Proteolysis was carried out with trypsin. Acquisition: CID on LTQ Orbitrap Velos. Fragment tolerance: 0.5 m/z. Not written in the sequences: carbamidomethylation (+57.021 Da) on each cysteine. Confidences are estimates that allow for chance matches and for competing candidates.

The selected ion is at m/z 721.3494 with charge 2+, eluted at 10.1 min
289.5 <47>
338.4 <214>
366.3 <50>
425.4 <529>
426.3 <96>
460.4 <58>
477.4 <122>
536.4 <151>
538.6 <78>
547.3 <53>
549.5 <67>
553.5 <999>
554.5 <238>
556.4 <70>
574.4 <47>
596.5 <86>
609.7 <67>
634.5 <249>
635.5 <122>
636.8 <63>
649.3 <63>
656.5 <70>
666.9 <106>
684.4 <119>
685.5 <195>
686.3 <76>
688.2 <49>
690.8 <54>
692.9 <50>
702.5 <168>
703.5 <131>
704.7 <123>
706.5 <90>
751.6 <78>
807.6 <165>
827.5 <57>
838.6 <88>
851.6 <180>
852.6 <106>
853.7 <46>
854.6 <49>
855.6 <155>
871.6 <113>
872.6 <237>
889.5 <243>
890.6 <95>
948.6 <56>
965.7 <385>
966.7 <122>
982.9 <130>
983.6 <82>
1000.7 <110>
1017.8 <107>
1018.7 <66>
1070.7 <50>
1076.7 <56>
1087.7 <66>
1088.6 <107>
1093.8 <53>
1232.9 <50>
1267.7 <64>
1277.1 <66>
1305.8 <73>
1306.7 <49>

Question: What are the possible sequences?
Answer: FSNQNQGIQSYR, firm

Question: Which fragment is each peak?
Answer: 338.4 is y2, 425.4 is y3, 553.5 is y4, 851.6 is y7, 965.7 is y8, 1093.8 is y9, 477.4 is b4, 889.5 is b8, 1017.8 is b9, 1267.7 is b11, 536.4 is y4-NH3, 706.5 is y6-NH3, 948.6 is y8-NH3, 460.4 is b4-NH3, 574.4 is b5-NH3, 702.5 is b6-NH3, 871.6 is b8-H2O, 872.6 is b8-NH3, 1000.7 is b9-NH3, 1087.7 is b10-NH3, 426.3 is y3 13C, 554.5 is y4 13C, 852.6 is y7 13C, 890.6 is b8 13C, 966.7 is y8 13C, 1018.7 is b9 13C

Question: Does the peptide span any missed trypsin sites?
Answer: None were missed.

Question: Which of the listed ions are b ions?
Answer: b4, b8, b9 and b11.

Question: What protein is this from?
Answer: RNA helicase (A0A8R1WKE7), residues 674 to 685; it is shared, with other genes numbering 1.